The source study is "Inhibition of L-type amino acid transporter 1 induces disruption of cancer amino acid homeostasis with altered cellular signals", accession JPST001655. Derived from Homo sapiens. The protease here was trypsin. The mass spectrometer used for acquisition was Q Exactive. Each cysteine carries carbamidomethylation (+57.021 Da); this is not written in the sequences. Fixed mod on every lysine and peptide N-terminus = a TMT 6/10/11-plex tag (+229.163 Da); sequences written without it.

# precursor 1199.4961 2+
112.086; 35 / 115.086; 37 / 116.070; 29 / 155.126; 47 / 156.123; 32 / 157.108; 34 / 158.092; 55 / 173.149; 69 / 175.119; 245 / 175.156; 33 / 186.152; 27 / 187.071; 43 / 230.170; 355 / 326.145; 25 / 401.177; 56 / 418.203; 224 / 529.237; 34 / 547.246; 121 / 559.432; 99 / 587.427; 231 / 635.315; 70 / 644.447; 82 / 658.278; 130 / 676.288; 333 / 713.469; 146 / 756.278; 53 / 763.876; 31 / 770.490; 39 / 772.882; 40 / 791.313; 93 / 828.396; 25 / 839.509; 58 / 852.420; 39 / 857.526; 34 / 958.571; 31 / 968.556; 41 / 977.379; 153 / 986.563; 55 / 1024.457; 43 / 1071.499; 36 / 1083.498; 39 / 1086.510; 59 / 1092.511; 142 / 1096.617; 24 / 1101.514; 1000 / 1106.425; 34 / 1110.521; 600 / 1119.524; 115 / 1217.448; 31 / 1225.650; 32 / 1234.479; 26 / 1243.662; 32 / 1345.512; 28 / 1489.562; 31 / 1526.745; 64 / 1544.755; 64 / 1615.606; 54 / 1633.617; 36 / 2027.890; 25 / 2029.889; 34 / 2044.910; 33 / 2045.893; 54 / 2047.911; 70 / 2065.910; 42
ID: KGS(ph)GS(ph)EQEGEDEEGGER - confident
Monoisotopic mass: 2396.9776 Da | Mass error: +0.0 ppm | Backbone bonds with an ion: 10 of 16 | Species: Homo sapiens | Precursor neutral mass: 2396.978 Da | Order not shown by the fragments: S3-E6, G9-E10, G14-E16
Fragment annotation:
112.086,imm R-NH3
157.108,y1-H2O
158.092,y1-NH3
175.119,y1
230.170,intact tag
401.177,y4-NH3
418.203,y4
529.237,y5-H2O
547.246,y5
559.432,a1
587.427,b1
644.447,b2
658.278,y6-H2O
676.288,y6
713.469,b3-H3PO4
770.490,b4-H3PO4
791.313,y7
977.379,y9
1106.425,y10
1217.448,y11-NH3
1234.479,y11
1345.512,y12-H2O
1489.562,y14-H3PO4